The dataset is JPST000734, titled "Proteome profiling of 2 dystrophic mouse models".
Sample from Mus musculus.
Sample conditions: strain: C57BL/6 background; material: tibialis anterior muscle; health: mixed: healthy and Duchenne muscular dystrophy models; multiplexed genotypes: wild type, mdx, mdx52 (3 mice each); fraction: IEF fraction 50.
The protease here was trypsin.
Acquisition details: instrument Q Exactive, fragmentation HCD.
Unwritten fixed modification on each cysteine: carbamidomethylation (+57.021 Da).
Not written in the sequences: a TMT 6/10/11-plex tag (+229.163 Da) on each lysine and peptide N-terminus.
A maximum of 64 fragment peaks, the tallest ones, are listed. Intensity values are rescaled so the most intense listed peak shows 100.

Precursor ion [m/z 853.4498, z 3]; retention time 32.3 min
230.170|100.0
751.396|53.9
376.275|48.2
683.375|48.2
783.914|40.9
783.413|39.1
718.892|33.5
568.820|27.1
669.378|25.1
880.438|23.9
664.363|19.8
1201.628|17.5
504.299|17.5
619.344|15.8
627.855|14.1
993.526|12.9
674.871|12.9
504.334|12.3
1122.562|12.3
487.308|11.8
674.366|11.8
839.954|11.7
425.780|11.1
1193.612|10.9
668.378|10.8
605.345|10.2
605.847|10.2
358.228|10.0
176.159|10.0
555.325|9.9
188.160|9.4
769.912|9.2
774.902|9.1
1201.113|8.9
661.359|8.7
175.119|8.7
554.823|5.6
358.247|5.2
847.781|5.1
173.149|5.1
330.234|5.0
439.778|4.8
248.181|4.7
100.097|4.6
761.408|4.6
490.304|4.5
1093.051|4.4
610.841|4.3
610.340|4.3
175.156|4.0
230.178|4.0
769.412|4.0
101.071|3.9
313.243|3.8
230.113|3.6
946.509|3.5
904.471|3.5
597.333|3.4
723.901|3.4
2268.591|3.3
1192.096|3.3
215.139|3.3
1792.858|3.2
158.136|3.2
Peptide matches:
1. QKYEETQAELESCQK, 0.99
Formula: C101[13C]12H183N24[15N]3O37S | Monoisotopic mass: 2557.3303 Da | Precursor error: -1.0 ppm | Bonds covered: 14 of 14 | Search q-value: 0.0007 | From protein: Myosin-8 (Myh8, P13542) | Position in protein: 1461-1475 | Taxon: Mus musculus
Annotated peaks:
230.170|100.0 "tag ion"
751.396|53.9 "y4+"
376.275|48.2 "y1+"
683.375|48.2 "b7++"
783.914|40.9 "b9++ M+1"
783.413|39.1 "b9++"
718.892|33.5 "b8++"
568.820|27.1 "b5++"
669.378|25.1 "n/a"
880.438|23.9 "y5+"
664.363|19.8 "y3+"
1201.628|17.5 "n/a"
504.299|17.5 "b4++"
619.344|15.8 "b6++"
627.855|14.1 "n/a"
993.526|12.9 "y6+"
674.871|12.9 "b7-H2O++ M+1"
504.334|12.3 "y2+"
1122.562|12.3 "y7+"
487.308|11.8 "y2-NH3+"
674.366|11.8 "b7-H2O++"
839.954|11.7 "b10++"
425.780|11.1 "n/a"
1193.612|10.9 "y8+"
668.378|10.8 "n/a"
605.345|10.2 "n/a"
605.847|10.2 "n/a"
358.228|10.0 "b1+"
176.159|10.0 "n/a"
555.325|9.9 "n/a"
188.160|9.4 "n/a"
769.912|9.2 "n/a"
774.902|9.1 "b9-NH3++"
1201.113|8.9 "n/a"
661.359|8.7 "n/a"
175.119|8.7 "n/a"
554.823|5.6 "n/a"
358.247|5.2 "b2++"
847.781|5.1 "p-NH3+++"
173.149|5.1 "n/a"
330.234|5.0 "a1+"
439.778|4.8 "b3++"
248.181|4.7 "n/a"
100.097|4.6 "n/a"
761.408|4.6 "n/a"
490.304|4.5 "n/a"
1093.051|4.4 "n/a"
610.841|4.3 "b6-H2O++ M+1"
610.340|4.3 "b6-H2O++"
175.156|4.0 "n/a"
230.178|4.0 "n/a"
769.412|4.0 "n/a"
101.071|3.9 "Q immonium"
313.243|3.8 "n/a"
230.113|3.6 "internal-TQ"
946.509|3.5 "n/a"
904.471|3.5 "b11++"
597.333|3.4 "n/a"
723.901|3.4 "n/a"
2268.591|3.3 "n/a"
1192.096|3.3 "n/a"
215.139|3.3 "n/a"
1792.858|3.2 "n/a"
158.136|3.2 "n/a"